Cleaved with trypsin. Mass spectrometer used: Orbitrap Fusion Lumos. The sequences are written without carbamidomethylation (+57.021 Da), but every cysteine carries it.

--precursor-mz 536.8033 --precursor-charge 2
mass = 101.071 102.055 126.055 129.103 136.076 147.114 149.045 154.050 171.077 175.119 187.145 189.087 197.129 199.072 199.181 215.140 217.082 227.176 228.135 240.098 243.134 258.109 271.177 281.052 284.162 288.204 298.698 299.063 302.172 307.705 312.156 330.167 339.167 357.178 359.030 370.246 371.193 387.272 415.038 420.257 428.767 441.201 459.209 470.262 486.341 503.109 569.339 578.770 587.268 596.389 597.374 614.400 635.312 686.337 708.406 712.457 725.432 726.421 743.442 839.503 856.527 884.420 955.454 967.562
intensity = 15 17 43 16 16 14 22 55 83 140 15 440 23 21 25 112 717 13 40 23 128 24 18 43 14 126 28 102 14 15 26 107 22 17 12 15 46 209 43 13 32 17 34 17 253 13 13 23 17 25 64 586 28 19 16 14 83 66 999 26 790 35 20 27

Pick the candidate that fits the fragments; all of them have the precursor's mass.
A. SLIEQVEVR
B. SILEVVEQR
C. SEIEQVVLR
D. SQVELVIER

Result: C, SEIEQVVLR. The number of matched b and y ions is 1 for A, 1 for B, 14 for C and 1 for D.

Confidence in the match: 99%
Assigned peaks: 743.442 -> y6, 856.527 -> y7, 217.082 -> b2, 614.400 -> y5, 189.087 -> a2, 486.341 -> y4, 387.272 -> y3, 175.119 -> y1, 243.134 -> int EI, 288.204 -> y2, 215.140 -> int EI-28, 330.167 -> b3, 725.432 -> y6-18, 726.421 -> y6-17, 597.374 -> y5-17, 371.193 -> int IEQ, 228.135 -> int QV, 459.209 -> b4, 428.767 -> y7(2+), 967.562 -> y8-18, 839.503 -> y7-17, 312.156 -> b3-18, 258.109 -> int EQ, 240.098 -> int EQ-18, 339.167 -> int EQV-18, 199.072 -> b2-18, 686.337 -> b6, 271.177 -> y2-17, 102.055 -> immonium E, 470.262 -> int IEQV, 587.268 -> b5, 357.178 -> int EQV, 441.201 -> b4-18, 307.705 -> y5(2+), 101.071 -> immonium Q, 370.246 -> y3-17, 302.172 -> a3, 420.257 -> y7-17(2+)